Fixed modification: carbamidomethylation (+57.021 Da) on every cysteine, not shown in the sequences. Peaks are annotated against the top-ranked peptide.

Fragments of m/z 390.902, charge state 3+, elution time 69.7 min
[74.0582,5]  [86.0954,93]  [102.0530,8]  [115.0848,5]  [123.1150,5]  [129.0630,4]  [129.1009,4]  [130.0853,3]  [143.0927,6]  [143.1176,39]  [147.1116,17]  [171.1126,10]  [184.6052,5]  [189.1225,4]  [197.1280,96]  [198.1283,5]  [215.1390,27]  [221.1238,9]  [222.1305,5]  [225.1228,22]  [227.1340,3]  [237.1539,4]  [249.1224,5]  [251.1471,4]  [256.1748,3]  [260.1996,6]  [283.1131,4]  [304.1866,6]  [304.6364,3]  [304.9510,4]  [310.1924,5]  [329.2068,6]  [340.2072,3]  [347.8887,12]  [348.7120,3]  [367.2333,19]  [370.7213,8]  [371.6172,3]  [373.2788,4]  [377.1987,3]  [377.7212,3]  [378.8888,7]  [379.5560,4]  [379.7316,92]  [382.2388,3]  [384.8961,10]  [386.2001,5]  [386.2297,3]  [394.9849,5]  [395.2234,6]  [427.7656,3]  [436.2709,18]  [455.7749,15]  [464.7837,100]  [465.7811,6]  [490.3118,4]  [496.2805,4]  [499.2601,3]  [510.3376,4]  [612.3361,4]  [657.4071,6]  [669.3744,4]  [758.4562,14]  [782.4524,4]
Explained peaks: 147.1116 -> y1, 260.1996 -> y2, 373.2788 -> y3, 510.3376 -> y4, 657.4071 -> y5, 329.2068 -> y5^2, 758.4562 -> y6, 379.7316 -> y6^2, 436.2709 -> y7^2, 464.7837 -> y8^2, 310.1924 -> y8^3, 347.8887 -> y9^3, 129.1009 -> y1-H2O, 130.0853 -> y1-NH3, 370.7213 -> y6-H2O^2, 427.7656 -> y7-NH3^2, 455.7749 -> y8-H2O^2, 225.1228 -> b2-H2O, 395.2234 -> b4-H2O, 496.2805 -> b5-H2O, 102.0530 -> a1, 215.1390 -> a2, 384.8961 -> precursor-H2O^3, 143.1176 -> internal-IG-CO, 171.1126 -> internal-IG, 249.1224 -> internal-TF, 86.0954 -> imm. L/I
Putative peptide: EIGLTFHLLK - 0.99
Mods: none; Matched intensity: 67%; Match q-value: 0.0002; Measured neutral mass: 1169.684 Da; Order not shown by the fragments: none

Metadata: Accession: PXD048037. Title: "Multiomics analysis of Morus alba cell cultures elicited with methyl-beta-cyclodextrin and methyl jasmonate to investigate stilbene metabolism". Biological source: Morus alba. The sample: material: suspension culture cells; extract: total protein, phenol extraction, tryptic digest; time: 72 h. The digesting enzyme was trypsin. The instrument in this experiment was 6550 iFunnel Q-TOF LC/MS; ions were fragmented by CID.